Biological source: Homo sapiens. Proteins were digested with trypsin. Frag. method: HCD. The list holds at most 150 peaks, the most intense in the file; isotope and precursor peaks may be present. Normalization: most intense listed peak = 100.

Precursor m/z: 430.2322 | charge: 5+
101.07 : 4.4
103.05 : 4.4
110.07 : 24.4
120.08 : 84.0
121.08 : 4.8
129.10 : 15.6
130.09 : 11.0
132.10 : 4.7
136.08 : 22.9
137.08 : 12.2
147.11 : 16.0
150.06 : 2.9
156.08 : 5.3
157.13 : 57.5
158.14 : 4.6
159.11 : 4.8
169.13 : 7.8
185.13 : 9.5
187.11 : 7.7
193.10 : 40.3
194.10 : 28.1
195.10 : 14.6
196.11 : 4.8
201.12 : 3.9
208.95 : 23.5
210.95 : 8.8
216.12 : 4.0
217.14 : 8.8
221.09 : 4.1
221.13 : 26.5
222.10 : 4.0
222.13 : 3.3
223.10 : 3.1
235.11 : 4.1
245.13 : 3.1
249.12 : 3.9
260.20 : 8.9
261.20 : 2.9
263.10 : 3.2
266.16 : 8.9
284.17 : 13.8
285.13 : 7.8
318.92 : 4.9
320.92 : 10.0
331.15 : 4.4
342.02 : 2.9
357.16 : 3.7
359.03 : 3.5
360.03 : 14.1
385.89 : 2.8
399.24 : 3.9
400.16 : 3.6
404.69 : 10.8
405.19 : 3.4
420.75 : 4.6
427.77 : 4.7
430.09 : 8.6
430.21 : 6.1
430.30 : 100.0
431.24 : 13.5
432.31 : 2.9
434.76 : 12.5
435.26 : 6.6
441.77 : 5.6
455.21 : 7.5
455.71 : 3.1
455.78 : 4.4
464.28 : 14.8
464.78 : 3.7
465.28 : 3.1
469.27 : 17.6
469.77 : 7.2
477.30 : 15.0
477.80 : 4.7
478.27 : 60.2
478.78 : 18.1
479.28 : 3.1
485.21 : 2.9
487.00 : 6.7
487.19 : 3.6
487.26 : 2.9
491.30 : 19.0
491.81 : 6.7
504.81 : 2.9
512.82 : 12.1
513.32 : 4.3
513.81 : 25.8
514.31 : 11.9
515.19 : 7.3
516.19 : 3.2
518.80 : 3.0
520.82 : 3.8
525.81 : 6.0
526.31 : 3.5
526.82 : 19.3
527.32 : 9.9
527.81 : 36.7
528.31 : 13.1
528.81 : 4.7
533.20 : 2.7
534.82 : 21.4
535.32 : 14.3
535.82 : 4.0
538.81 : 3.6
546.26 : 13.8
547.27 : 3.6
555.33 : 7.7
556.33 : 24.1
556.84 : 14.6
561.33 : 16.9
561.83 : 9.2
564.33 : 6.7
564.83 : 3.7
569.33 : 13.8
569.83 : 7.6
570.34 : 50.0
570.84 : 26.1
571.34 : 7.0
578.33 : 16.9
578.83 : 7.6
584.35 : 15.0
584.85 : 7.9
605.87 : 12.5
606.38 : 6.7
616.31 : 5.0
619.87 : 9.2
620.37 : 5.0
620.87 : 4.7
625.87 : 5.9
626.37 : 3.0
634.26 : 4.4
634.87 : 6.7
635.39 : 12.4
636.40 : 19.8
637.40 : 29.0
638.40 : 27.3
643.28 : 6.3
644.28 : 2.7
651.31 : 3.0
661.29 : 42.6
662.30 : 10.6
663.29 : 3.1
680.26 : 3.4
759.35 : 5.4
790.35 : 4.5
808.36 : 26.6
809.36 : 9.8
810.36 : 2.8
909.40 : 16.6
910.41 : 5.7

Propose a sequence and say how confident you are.
AIASRVRGAVASVTFDDFHK
Chance of being right: 0.99

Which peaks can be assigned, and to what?
147.11 is y1 | 284.17 is y2 | 216.12 is y3^2 | 546.26 is y4 | 661.29 is y5 | 331.15 is y5^2 | 808.36 is y6 | 404.69 is y6^2 | 909.40 is y7 | 455.21 is y7^2 | 185.13 is b2 | 441.77 is b9^2 | 491.30 is b10^2 | 526.82 is b11^2 | 570.34 is b12^2 | 619.87 is b13^2 | 129.10 is y1-H2O | 130.09 is y1-NH3 | 266.16 is y2-H2O | 643.28 is y5-H2O | 790.35 is y6-H2O | 561.33 is b12-H2O^2 | 157.13 is a2 | 400.16 is int DFH | 515.19 is int DDFH | 110.07 is immonium H | 120.08 is immonium F | 121.08 is immonium F+i | 158.14 is a2+i | 405.19 is y6^2+i | 455.71 is y7^2+i | 491.81 is b10^2+i | 516.19 is int DDFH+i | 527.32 is b11^2+i | 547.27 is y4+i | 561.83 is b12-H2O^2+i | 570.84 is b12^2+i | 571.34 is b12^2+2i | 620.37 is b13^2+i | 620.87 is b13^2+2i | 662.30 is y5+i | 663.29 is y5+2i | 809.36 is y6+i | 810.36 is y6+2i | 910.41 is y7+i

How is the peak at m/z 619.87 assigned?
The signal at m/z 619.87 is annotated b13^2: the first 13 residues (AIASRVRGAVASV), charge 2+.

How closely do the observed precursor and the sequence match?
The error is -1.7 ppm relative to the theoretical m/z of 430.2329.

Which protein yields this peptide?
Major vault protein (MVP, Q14764), residues 574 to 593.

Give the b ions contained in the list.
b2, b9, b10, b11, b12 and b13.